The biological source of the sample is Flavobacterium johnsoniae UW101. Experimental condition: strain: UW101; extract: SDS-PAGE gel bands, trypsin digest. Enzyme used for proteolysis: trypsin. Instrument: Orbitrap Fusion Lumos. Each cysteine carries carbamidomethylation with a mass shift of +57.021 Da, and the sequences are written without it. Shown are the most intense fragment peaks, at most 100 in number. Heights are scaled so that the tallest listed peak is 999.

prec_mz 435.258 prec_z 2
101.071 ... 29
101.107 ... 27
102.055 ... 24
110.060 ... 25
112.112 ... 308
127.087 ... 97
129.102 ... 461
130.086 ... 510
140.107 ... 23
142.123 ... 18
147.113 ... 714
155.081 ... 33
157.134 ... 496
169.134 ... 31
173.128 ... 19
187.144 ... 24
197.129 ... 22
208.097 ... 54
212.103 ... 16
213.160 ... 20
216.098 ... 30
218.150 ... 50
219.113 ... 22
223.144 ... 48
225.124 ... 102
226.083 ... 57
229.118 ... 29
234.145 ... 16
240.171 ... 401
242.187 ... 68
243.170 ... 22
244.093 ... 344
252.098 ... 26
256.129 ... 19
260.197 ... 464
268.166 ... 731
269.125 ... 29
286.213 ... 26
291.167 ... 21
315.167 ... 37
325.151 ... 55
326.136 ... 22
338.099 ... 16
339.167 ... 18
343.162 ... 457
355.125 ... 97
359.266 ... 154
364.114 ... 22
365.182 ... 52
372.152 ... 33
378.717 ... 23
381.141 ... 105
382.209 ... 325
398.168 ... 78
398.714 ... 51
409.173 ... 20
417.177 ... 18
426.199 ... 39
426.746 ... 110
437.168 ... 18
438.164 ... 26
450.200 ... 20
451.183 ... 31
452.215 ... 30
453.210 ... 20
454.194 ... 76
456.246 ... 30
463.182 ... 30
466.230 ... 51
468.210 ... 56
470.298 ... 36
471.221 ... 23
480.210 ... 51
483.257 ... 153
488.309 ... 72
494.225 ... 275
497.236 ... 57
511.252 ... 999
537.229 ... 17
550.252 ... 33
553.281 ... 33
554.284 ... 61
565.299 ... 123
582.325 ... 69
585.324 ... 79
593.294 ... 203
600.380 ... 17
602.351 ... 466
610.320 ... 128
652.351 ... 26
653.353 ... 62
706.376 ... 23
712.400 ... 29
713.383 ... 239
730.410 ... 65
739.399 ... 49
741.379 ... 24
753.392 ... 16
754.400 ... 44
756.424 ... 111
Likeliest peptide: (+26.02)-LQNEVLK - very likely, 90%
Monoisotopic mass: 868.5018 Da; Intensity explained: 75%; Bond coverage: 6 of 6; Observed mass: 868.501 Da
Peak labels: [(511.252, "b4+"), (268.166, "b2+"), (147.113, "y1+"), (130.086, "y1-NH3+"), (602.351, "y5+"), (260.197, "y2+"), (129.102, "y1-H2O+"), (343.162, "internal NEV"), (240.171, "a2+"), (244.093, "internal NE"), (382.209, "b3+"), (112.112, "a1+"), (494.225, "b4-NH3+"), (713.383, "y6-NH3+"), (593.294, "b5-NH3+"), (359.266, "y3+"), (483.257, "a4+"), (610.320, "b5+"), (426.746, "parent-NH3++"), (585.324, "y5-NH3+"), (488.309, "y4+"), (582.325, "a5+"), (242.187, "y2-H2O+"), (730.410, "y6+"), (226.083, "internal NE-H2O"), (325.151, "internal NEV-H2O"), (365.182, "b3-NH3+"), (470.298, "y4-H2O+"), (372.152, "internal QNE"), (456.246, "internal NEVL"), (216.098, "internal NE-CO"), (101.071, "imm(Q)"), (712.400, "y6-H2O+"), (229.118, "internal EV"), (101.107, "imm(K)"), (102.055, "imm(E)"), (471.221, "internal QNEV"), (140.107, "b1+"), (706.376, "b6-NH3+"), (243.170, "y2-NH3+"), (213.160, "internal VL")]